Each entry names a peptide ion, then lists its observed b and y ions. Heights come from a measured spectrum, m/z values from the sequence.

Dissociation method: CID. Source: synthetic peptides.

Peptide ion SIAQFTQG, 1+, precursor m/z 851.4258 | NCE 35
305.146 2 y3
400.219 7 b4
452.214 18 y4
547.287 37 b5
580.273 21 y5
648.335 46 b6
651.310 33 y6
764.394 3 y7
776.394 100 b7

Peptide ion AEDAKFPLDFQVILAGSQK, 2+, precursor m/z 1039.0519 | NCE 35
316.114 3 b3
387.151 7 b4
419.225 3 y4
490.262 7 y5
515.246 8 b5
545.816 1 y10(2+)
603.346 8 y6
662.314 37 b6
681.340 2 b12(2+)
708.398 2 y13(2+)
716.430 8 y7
759.367 2 b7
781.932 6 y14(2+)
794.424 1 b14(2+)
815.499 5 y8
829.943 1 b15(2+)
845.980 12 y15(2+)
858.454 2 b16(2+)
872.451 5 b8
881.499 23 y16(2+)
939.012 7 y17(2+)
943.557 4 y9
965.999 3 b18(2+)
987.478 16 b9
1003.533 3 y18(2+)
1090.625 25 y10
1134.547 2 b10
1205.652 9 y11
1262.605 3 b11
1318.737 4 y12
1361.674 5 b12
1415.789 100 y13
1474.758 7 b13
1562.858 35 y14
1587.842 4 b14
1658.879 4 b15
1690.953 1 y15
1715.900 2 b16

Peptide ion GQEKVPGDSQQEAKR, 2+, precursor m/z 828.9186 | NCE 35
315.130 5 b3
374.251 1 y3
443.225 7 b4
542.293 39 b5
558.276 1 y10(2+)
607.810 1 y11(2+)
671.857 4 y12(2+)
736.379 4 y13(2+)
811.394 16 b8
846.443 18 y7
961.470 1 y8
1018.491 1 y9
1115.544 100 y10
1214.612 10 y11
1283.586 1 b12
1482.718 4 b14

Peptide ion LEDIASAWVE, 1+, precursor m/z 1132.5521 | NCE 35
471.245 1 b4
542.282 4 b5
591.277 3 y5
629.314 3 b6
662.314 4 y6
700.351 24 b7
775.398 2 y7
886.430 71 b8
890.425 2 y8
985.499 100 b9
1019.468 2 y9

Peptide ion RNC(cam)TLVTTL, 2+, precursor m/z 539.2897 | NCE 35
233.150 25 y2
334.197 47 y3
372.695 4 b6(2+)
423.219 8 b7(2+)
431.182 8 b3
433.266 15 y4
473.742 34 b8(2+)
532.230 4 b4
645.314 26 b5
647.397 8 y6
744.382 100 b6
845.430 45 b7
946.477 8 b8

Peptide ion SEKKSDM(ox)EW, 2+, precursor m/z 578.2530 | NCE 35
205.097 18 y1
217.082 12 b2
237.140 2 b4(2+)
334.140 3 y2
345.177 4 b3
406.168 1 y6(2+)
411.687 5 b7(2+)
470.216 100 y7(2+)
473.272 16 b4
476.208 49 b8(2+)
481.175 36 y3
534.737 8 y8(2+)
560.304 57 b5
596.202 3 y4
675.331 43 b6
683.234 6 y5
811.329 24 y6
822.366 16 b7
939.424 21 y7
951.409 22 b8

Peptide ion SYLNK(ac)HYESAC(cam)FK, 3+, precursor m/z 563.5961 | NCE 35
251.103 9 b2
364.187 2 b3
393.201 1 b6(2+)
454.212 2 y3
474.732 1 b7(2+)
478.230 5 b4
521.227 3 y8(2+)
525.249 2 y4
539.254 3 b8(2+)
606.279 4 y9(2+)
612.281 3 y5
663.301 27 y10(2+)
719.843 100 y11(2+)
741.324 2 y6
771.838 2 b12(2+)
801.375 2 y12(2+)

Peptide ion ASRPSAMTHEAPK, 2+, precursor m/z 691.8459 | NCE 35
244.166 16 y2
315.203 19 y3
444.245 5 y4
470.227 11 b9(2+)
499.262 1 b5
534.761 59 y10(2+)
570.299 65 b6
581.304 4 y5
612.811 2 y11(2+)
618.793 10 b12(2+)
701.340 5 b7
802.388 11 b8
813.392 2 y7
884.429 1 y8
939.447 16 b9
1068.489 68 b10
1139.526 100 b11

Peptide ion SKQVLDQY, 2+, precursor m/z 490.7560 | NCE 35
182.081 55 y1
216.134 10 b2
278.676 2 b5(2+)
310.140 26 y2
336.190 3 b6(2+)
344.193 1 b3
400.219 34 b7(2+)
425.167 1 y3
443.261 1 b4
447.240 1 y7(2+)
637.319 1 y5
671.372 49 b6
765.378 15 y6
799.431 100 b7

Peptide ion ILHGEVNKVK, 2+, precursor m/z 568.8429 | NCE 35
246.181 2 y2
364.234 12 b3
374.276 4 y3
446.256 1 b8(2+)
455.759 100 y8(2+)
488.319 3 y4
495.790 7 b9(2+)
512.301 13 y9(2+)
550.298 5 b5
587.388 4 y5
649.367 3 b6
716.430 4 y6
763.410 2 b7
773.452 31 y7
891.505 5 b8
910.510 10 y8
990.573 6 b9

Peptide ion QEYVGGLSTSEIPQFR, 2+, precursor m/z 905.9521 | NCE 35
322.187 1 y2
421.172 4 b3
450.246 1 y3
520.240 3 b4
547.299 100 y4
577.262 1 b5
617.825 9 y11(2+)
660.383 15 y5
695.870 1 y13(2+)
747.367 7 b7
777.402 5 y14(2+)
789.425 6 y6
834.399 3 b8
876.457 11 y7
935.447 1 b9
977.505 10 y8
1022.479 1 b10
1064.537 28 y9
1151.521 5 b11
1177.621 4 y10
1234.643 8 y11
1264.606 34 b12
1291.664 23 y12
1390.733 6 y13
1553.796 3 y14
1636.785 1 b15

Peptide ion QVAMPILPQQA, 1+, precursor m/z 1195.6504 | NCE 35
430.212 2 b4
443.225 58 y4
556.309 28 y5
640.349 5 b6
753.433 85 b7
766.446 100 y7
850.486 3 b8
897.486 35 y8
968.523 17 y9
978.544 12 b9
1106.603 27 b10

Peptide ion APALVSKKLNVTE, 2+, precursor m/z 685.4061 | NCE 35
240.134 5 b3
249.108 6 y2
334.211 1 b7(2+)
353.218 16 b4
398.258 3 b8(2+)
416.250 2 y7(2+)
452.287 13 b5
454.800 5 b9(2+)
459.766 3 y8(2+)
462.219 3 y4
509.301 5 y9(2+)
511.821 9 b10(2+)
539.319 17 b6
561.356 35 b11(2+)
565.843 16 y10(2+)
575.304 8 y5
601.361 10 y11(2+)
611.880 100 b12(2+)
649.888 27 y12(2+)
667.414 92 b7
703.398 13 y6
795.509 8 b8
831.493 15 y7
908.593 15 b9
918.525 42 y8
1017.594 25 y9
1022.636 7 b10
1121.704 8 b11
1130.678 6 y10
1201.715 6 y11
1222.752 5 b12